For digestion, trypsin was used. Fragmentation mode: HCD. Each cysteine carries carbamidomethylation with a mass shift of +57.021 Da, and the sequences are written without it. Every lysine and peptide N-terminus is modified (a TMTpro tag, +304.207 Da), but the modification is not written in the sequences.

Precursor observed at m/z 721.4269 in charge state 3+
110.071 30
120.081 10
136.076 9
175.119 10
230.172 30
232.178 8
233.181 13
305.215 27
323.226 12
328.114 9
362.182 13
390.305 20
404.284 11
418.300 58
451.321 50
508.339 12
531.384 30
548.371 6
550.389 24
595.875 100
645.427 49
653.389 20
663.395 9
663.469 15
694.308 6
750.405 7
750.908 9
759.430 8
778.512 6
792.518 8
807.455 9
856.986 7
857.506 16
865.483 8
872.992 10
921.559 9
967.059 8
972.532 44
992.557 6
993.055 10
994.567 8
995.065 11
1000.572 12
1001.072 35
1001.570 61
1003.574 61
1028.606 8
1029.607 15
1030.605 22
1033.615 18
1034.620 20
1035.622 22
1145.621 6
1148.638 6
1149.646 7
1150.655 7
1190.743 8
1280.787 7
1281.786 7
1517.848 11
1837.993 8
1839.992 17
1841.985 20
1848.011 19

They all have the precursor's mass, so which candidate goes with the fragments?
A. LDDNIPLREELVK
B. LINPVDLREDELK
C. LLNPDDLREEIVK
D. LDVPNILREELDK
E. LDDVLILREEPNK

LLNPDDLREEIVK, labeled C. Count of matched b and y ions: 11 for A, 7 for B, 17 for C, 3 for D and 3 for E.

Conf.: 0.99
Fragment matches: 451.321 y1 | 550.389 y2 | 663.469 y3 | 792.518 y4 | 921.559 y5 | 1190.743 y7 | 595.875 y7^2 | 653.389 y8^2 | 1517.848 y10 | 759.430 y10^2 | 872.992 y12^2 | 418.300 b1 | 531.384 b2 | 645.427 b3 | 857.506 b5 | 972.532 b6 | 750.405 b10^2 | 390.305 a1 | 328.114 internal PDD | 305.215 whole tag | 750.908 b10^2 iso1